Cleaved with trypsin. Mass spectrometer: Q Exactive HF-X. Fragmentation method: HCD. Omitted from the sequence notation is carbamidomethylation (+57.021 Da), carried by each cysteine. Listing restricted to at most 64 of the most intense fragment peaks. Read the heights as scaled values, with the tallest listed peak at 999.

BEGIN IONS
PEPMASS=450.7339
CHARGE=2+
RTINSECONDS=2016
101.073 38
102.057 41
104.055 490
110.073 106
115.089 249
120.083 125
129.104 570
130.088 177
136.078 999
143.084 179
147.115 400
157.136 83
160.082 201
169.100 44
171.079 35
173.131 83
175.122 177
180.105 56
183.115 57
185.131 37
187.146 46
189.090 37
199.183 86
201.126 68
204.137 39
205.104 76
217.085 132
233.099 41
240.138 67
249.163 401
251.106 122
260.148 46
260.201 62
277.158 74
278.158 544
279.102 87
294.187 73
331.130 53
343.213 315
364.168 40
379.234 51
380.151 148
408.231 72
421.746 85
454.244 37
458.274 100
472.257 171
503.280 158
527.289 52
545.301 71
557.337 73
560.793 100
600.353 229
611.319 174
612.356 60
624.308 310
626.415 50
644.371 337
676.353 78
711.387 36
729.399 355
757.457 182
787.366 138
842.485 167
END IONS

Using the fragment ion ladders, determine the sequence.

The neutral mass of the precursor (m/z 450.7339, 2+) is 899.453 Da.

For the y series, read from the C-terminus and start from water plus a proton (19.018):
y1 147.115: +128.097 = K
y2 294.187: +147.072 = F
y3 408.231: +114.044 = N
y5 624.308: +216.077 = a gap (could be D + T, or E + S, in either order)
y6 787.366: +163.058 = Y
From the last y ion up to MH+: 113.09 = L/I

These steps get as far as LY[gap 216.077]NFK, leaving the gaps open. Read L as L or I.

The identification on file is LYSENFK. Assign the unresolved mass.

- SE: calculated 216.075, observed 216.077
Peptide mass: 899.439 Da (calculated).

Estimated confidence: 98%
Assignments: Imm-E (102.057) | Imm-F (120.083) | y1-H2O (129.104) | y1-NH3 (130.088) | Imm-Y (136.078) | y1 (147.115) | a2 (249.163) | b2 (277.158) | y2 (294.187) | int SEN (331.130) | int YSE (380.151) | y3 (408.231) | y5 (624.308) | y6 (787.366)
Probably co-isolated: MTDYLEKEPAR (3+, m/z 451.56): y1 (175.122) | b2 (233.099) | y3 (343.213) | y4 (472.257) | y5 (600.353) | y6 (729.399) | y7 (842.485)